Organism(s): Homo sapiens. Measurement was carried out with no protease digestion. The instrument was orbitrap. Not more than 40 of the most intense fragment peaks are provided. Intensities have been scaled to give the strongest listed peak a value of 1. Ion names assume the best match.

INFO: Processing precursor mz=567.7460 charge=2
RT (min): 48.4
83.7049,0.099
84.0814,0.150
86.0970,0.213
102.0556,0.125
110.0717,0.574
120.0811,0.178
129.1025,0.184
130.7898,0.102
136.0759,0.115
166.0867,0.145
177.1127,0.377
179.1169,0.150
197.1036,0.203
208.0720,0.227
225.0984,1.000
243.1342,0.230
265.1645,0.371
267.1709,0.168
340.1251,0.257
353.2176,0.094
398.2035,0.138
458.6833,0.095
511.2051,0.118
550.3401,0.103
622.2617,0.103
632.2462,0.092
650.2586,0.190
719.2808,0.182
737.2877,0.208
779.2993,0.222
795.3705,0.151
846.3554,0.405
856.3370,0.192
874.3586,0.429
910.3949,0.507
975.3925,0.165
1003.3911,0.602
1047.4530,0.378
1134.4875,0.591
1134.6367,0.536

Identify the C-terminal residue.
Leucine or isoleucine, i.e. L/I.

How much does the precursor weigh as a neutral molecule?
1133.477 Da. Working: subtract the proton mass 1.00728 from the m/z, then multiply by 2.

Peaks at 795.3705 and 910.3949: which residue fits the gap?
A gap of 115.0244 fits aspartate (D), residue mass 115.0269.

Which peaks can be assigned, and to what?
b2 at 225.0984; b8 at 1003.3911; precursor at 1134.4875; imm. H at 110.0717; y7 at 910.3949; y8 at 1047.4530; b3 at 340.1251; y2-H2O at 243.1342; imm. L/I at 86.0970; b6 at 737.2877; a2 at 197.1036; b7-H2O at 856.3370; b5 at 650.2586; b6-H2O at 719.2808; imm. F at 120.0811; a8 at 975.3925; y6 at 795.3705; y3 at 398.2035; imm. E at 102.0556; imm. Y at 136.0759; a5 at 622.2617; b5-H2O at 632.2462

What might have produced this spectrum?
SHDFYSHEL
P(correct): 0.99
Could also be: nothing close

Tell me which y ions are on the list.
y3, y6, y7 and y8.

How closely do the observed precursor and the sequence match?
With a calculated m/z of 567.7462, the error comes to -0.3 ppm.

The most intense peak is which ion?
m/z 225.0984 is b2: the first 2 residues (SH), charge 1+.